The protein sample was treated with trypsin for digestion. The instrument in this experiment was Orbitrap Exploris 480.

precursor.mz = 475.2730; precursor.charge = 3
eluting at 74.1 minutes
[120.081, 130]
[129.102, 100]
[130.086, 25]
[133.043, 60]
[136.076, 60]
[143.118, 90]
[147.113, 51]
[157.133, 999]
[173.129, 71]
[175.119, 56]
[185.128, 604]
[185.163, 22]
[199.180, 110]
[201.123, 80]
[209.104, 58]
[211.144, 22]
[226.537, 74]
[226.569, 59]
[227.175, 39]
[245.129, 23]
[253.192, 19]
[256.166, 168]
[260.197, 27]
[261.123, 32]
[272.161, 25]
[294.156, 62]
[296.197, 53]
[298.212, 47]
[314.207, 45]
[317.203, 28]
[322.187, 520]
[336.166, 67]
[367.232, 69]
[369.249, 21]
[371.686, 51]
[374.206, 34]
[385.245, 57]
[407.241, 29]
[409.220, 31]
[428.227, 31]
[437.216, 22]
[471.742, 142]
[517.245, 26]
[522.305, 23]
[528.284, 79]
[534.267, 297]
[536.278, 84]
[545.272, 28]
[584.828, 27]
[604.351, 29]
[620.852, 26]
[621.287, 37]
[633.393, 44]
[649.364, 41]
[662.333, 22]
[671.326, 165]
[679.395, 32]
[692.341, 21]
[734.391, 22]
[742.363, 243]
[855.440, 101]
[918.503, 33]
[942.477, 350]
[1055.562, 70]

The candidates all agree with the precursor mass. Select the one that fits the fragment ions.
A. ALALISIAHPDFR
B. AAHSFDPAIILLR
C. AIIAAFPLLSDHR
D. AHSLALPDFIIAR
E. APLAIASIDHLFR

Which one? A, ALALISIAHPDFR. The b and y ion matches total 18 for A, 1 for B, 6 for C, 3 for D and 2 for E.

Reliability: 99%
Annotated peaks: 157.133 -> a2, 185.128 -> b2, 322.187 -> y2, 942.477 -> y8, 534.267 -> y4, 742.363 -> y6, 256.166 -> b3, 671.326 -> y5, 471.742 -> y8^2+, 120.081 -> imm(F), 199.180 -> LI-CO internal, 855.440 -> y7, 201.123 -> IS internal, 528.284 -> y9^2+, 173.129 -> IS-CO internal, 1055.562 -> y9, 336.166 -> y5^2+, 209.104 -> AH internal, 385.245 -> ALIS internal, 175.119 -> y1, 296.197 -> LIS-H2O internal, 371.686 -> y6^2+, 298.212 -> LAL internal, 314.207 -> LIS internal, 227.175 -> LI internal, 409.220 -> SIAH internal, 428.227 -> y7^2+, 584.828 -> y10^2+, 517.245 -> y4-NH3, 272.161 -> SIA internal, 437.216 -> y3, 369.249 -> b4